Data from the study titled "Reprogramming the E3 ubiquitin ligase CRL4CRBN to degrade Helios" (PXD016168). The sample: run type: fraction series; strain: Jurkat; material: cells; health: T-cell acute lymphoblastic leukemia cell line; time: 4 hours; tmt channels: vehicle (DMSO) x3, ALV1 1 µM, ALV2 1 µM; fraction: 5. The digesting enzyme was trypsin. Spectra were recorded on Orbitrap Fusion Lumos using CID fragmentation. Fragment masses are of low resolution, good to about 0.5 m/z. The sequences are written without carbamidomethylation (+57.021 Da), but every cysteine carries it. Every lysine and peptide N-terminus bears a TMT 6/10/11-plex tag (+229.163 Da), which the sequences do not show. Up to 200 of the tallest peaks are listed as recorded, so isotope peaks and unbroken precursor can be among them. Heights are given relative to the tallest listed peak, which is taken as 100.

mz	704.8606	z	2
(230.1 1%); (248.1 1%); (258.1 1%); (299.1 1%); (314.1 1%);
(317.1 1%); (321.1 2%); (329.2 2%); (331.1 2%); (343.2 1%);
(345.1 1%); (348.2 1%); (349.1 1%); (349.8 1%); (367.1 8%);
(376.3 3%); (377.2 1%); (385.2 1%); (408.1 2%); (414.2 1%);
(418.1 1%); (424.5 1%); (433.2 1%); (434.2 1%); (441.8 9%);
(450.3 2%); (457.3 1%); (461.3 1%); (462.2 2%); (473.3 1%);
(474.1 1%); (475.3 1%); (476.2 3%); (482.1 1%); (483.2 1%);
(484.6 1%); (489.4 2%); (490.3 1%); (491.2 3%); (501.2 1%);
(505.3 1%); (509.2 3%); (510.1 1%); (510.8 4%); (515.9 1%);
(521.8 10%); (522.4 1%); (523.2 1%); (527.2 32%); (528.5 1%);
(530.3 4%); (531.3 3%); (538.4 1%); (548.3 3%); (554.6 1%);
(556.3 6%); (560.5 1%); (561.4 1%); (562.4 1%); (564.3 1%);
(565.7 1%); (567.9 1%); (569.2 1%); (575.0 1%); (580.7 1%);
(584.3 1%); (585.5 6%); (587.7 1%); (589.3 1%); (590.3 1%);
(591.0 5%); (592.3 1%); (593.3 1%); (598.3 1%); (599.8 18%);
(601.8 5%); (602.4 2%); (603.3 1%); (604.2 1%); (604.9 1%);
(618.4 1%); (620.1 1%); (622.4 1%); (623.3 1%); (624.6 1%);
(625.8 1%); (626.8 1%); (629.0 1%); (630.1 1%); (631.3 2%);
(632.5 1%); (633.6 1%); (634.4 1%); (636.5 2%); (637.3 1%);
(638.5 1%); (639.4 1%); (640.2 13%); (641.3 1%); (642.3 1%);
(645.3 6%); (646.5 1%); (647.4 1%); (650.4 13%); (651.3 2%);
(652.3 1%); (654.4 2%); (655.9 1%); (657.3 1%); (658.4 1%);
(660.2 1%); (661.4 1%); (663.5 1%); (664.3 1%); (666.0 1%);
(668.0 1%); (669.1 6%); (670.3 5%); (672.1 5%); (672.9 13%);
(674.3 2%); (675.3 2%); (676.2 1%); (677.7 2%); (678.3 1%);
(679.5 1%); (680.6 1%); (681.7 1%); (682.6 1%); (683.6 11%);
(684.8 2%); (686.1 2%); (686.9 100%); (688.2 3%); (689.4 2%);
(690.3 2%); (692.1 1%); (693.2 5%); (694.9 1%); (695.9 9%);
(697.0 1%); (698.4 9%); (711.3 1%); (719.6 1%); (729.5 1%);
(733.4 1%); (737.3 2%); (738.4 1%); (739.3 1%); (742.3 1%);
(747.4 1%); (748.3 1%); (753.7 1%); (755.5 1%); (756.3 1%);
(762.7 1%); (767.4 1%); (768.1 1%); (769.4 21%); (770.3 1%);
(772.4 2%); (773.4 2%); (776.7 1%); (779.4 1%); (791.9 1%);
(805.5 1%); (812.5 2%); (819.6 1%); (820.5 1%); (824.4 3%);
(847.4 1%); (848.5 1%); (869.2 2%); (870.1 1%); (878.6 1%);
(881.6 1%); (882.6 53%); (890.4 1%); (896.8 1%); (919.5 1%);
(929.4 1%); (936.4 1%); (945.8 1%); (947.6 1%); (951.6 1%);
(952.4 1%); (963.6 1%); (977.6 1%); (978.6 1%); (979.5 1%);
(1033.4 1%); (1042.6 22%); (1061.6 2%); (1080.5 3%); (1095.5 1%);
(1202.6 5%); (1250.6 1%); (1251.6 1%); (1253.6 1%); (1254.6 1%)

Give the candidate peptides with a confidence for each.
VQQIALCCST
Match confidence: 99%

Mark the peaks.
367.1 = y3, 509.2 = y4-H2O, 510.1 = y4-H2O M+1, 527.2 = y4, 585.5 = b3, 640.2 = y5, 641.3 = y5 M+1, 693.2 = y6-H2O, 695.9 = p-H2O 2+, 698.4 = b4, 769.4 = b5, 770.3 = b5 M+1, 824.4 = y7, 882.6 = b6, 1042.6 = b7, 1080.5 = y9, 1202.6 = b8

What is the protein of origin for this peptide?
PHD finger protein 20 (PHF20, Q9BVI0), residues 1003 to 1012.

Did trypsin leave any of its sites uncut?
Missed sites: 0.

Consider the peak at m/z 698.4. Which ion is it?
At m/z 698.4 the ion is b4, which denotes the first 4 residues (VQQI), charge 1+.